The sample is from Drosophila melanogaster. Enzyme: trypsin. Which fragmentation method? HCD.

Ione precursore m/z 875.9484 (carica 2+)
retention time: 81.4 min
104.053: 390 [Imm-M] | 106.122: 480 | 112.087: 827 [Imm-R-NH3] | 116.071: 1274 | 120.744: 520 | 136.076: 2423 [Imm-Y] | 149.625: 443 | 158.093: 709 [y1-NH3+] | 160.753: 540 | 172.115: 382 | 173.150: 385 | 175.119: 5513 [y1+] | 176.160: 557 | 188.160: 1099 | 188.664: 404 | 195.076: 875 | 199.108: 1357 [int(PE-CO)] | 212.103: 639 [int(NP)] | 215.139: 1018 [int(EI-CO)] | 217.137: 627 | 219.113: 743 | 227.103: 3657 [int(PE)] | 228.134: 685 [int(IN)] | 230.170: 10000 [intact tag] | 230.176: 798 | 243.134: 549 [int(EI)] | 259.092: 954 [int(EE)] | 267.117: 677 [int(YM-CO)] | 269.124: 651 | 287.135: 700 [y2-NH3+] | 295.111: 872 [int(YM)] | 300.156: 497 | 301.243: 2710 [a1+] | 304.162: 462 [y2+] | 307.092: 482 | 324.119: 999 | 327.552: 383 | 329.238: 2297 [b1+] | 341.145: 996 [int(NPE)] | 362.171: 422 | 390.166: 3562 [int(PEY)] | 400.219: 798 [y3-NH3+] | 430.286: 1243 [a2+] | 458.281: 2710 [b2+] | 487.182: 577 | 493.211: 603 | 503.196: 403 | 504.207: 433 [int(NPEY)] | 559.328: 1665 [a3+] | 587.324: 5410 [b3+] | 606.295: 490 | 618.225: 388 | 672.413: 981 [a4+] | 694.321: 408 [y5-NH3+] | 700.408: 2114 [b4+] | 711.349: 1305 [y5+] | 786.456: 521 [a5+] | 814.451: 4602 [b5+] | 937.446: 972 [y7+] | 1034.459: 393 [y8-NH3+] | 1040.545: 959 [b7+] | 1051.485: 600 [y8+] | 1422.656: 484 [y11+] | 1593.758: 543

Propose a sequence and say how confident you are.
[TMT6plex]-VEEINPEYMLER
Match probability: 99%

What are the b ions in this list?
b1, b2, b3, b4, b5 and b7.